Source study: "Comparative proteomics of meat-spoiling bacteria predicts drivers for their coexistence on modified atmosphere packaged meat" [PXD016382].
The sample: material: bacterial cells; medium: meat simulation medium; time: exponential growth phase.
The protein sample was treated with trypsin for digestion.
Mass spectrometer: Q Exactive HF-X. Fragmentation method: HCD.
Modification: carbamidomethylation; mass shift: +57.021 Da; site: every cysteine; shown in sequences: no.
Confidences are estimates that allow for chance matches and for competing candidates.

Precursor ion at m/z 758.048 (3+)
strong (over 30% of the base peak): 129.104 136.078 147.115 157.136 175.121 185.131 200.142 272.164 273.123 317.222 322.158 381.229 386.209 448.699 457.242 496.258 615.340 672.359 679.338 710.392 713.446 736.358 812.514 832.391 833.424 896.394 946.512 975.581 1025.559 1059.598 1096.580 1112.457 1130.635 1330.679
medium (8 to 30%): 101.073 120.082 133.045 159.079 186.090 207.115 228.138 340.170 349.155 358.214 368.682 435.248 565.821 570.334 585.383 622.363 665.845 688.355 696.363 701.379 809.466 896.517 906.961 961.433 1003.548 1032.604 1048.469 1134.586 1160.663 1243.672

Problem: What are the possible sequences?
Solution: KPVFLQVYGQSECGPM(ox)IM(ox)R, 99%

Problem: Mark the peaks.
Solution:
136.078 imm(Y)
812.514 b7
736.358 y6
896.394 y7
448.699 y7^2
832.391 y7-CH4SO
672.359 y6-CH4SO
975.581 b8
713.446 b6
679.338 y5
615.340 b11-H2O^2
175.121 y1
1112.457 y9
322.158 y2
340.170 y5^2
368.682 y6^2
120.082 imm(F)
1160.663 b10
228.138 b4-NH3^2
133.045 imm(C(cam))
1048.469 y9-CH4SO
1032.604 b9
585.383 b5
101.073 imm(Q)
349.155 internal YGQ
961.433 y8-CH4SO
435.248 y3
Probably co-isolated: SANIALIHYTDGIK, charge 2, m/z 758.42; its peaks: y1 147.115, b2 159.079, b3 273.123, y3 317.222, b4 386.209, b6 570.334, y6 696.363, y7 833.424, y8 946.512, y9 1059.598, y10 1130.635